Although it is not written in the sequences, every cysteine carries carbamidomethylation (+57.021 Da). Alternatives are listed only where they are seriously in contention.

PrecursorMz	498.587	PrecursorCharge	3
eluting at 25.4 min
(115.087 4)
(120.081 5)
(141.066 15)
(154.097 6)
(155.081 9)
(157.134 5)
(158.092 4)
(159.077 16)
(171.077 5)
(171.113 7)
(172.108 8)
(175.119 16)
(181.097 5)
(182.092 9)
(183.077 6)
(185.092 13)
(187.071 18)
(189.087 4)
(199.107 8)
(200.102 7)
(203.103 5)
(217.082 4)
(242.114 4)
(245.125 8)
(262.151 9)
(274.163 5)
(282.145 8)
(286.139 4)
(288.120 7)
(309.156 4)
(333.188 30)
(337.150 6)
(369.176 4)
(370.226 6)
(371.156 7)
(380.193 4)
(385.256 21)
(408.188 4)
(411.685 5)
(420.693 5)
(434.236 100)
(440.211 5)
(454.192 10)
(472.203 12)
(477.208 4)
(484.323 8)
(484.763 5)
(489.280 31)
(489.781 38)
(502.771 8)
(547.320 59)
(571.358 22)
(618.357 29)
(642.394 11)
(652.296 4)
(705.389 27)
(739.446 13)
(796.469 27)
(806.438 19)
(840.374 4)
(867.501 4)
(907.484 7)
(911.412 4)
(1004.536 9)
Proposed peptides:
  ADTTTPTTSAITASR, 99%
Mods: none | Share of listed intensity explained: 56% | Source protein: Bromodomain-containing protein 3 (BRD3, Q15059) | Protein positions: 246-260 | Residues the ladder does not order: A1-D2
Ions assigned: 434.24 y4, 547.32 y5, 333.19 y3, 618.36 y6, 705.39 y7, 806.44 y8, 187.07 b2, 175.12 y1, 159.08 a2, 185.09 internal TT-H2O, 472.20 b5-H2O, 1004.54 y10, 262.15 y2, 245.13 y2-NH3, 199.11 internal TP, 502.77 y10²⁺, 171.11 internal TP-CO, 907.48 y9, 288.12 b3, 371.16 b4-H2O, 181.10 internal TP-H2O, 171.08 internal TS-H2O, 274.16 y5²⁺, 203.10 internal TT, 158.09 y1-NH3, 217.08 internal DT, 189.09 internal TS

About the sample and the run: The sample derives from Homo sapiens. The protease used was trypsin. The experiment used HCD for fragmentation.